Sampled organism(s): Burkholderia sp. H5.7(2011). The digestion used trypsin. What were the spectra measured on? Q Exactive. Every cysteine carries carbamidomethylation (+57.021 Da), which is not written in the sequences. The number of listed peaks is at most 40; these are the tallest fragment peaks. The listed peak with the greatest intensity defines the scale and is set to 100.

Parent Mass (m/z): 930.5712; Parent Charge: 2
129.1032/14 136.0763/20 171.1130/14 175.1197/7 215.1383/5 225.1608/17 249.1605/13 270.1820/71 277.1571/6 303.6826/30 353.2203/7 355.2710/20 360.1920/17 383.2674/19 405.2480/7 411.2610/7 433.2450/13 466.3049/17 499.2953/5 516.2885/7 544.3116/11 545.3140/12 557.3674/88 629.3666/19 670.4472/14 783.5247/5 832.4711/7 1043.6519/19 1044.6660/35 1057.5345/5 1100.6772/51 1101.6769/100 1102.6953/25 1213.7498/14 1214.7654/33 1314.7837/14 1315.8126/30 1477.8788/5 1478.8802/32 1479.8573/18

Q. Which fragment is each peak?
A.
557.3674 → y5+
670.4472 → y6+
783.5247 → y7+
1043.6519 → y9+
1100.6772 → y10+
1213.7498 → y11+
1314.7837 → y12+
1477.8788 → y13+
171.1130 → b2+
270.1820 → b3+
383.2674 → b4+
129.1032 → y1-H2O+
629.3666 → b6-H2O+
355.2710 → a4+
215.1383 → internal TI
249.1605 → internal IY-CO
277.1571 → internal IY
411.2610 → internal PTLV
433.2450 → internal GVIY
136.0763 → Imm-Y

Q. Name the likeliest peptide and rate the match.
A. LGVIYTIGPYLLPTLVK (confidence 0.99)